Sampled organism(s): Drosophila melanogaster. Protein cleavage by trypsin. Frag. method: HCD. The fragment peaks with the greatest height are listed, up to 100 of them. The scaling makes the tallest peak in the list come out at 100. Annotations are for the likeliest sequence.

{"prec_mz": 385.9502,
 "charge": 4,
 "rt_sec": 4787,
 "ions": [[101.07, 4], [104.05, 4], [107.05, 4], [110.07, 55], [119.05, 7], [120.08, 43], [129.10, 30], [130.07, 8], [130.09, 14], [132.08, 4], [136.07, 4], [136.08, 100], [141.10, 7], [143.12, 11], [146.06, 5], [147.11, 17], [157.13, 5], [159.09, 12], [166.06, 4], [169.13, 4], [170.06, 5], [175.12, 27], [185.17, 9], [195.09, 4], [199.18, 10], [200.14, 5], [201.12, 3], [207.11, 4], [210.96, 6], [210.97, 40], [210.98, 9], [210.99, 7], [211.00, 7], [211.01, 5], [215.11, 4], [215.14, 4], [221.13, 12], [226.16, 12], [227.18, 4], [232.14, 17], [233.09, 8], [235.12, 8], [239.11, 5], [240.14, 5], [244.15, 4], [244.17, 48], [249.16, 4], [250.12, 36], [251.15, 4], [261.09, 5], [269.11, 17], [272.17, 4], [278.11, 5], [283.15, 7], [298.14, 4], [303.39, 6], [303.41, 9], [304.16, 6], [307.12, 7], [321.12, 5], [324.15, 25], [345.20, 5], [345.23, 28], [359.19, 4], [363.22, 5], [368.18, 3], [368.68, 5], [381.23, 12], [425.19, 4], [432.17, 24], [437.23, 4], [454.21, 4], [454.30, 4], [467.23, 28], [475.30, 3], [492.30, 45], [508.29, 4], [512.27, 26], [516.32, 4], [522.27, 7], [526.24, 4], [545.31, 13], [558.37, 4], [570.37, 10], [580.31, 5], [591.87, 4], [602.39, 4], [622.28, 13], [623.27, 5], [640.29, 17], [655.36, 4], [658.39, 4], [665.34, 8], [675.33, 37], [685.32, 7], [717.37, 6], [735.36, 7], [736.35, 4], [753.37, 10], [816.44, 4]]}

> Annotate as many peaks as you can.
imm. M (104.05) | imm. H (110.07) | y1-H2O (129.10) | y1-NH3 (130.09) | imm. Y (136.08) | y1 (147.11) | imm. W (159.09) | y2-H2O (226.16) | y2 (244.17) | y3-H2O (363.22) | b6-NH3²⁺ (368.68) | y3 (381.23) | int(WHT) (425.19) | int(YMH) (432.17) | b3 (437.23) | int(HTTN) (454.21) | y4 (512.27) | int(WHTT) (526.24) | y5 (675.33) | b6-H2O (735.36) | b6-NH3 (736.35) | b6 (753.37)

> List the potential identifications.
#1 LWHTTNIYMHPK, almost certain, 99%